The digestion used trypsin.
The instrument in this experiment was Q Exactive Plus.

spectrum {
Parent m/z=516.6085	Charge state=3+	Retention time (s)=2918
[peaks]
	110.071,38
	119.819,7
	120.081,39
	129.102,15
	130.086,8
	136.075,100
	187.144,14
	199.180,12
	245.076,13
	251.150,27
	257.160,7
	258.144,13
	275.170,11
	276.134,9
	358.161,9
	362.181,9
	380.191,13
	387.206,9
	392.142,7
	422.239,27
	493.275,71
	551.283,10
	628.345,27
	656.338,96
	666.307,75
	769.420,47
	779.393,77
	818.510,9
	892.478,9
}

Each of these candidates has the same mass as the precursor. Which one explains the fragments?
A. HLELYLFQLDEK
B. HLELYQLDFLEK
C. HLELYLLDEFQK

Choose C, HLELYLLDEFQK.

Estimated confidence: very high, 99%
Assignments: {"136.075": "Imm-Y", "656.338": "b5", "779.393": "y6", "666.307": "y5", "493.275": "b4", "769.420": "b6", "120.081": "Imm-F", "110.071": "Imm-H", "251.150": "b2", "422.239": "y3", "628.345": "a5", "129.102": "y1-H2O", "380.191": "b3", "258.144": "y2-NH3", "245.076": "internal DE", "275.170": "y2", "551.283": "y4", "892.478": "y7", "358.161": "internal LDE", "276.134": "internal FQ", "362.181": "b3-H2O", "130.086": "y1-NH3", "392.142": "internal DEF", "257.160": "y2-H2O"}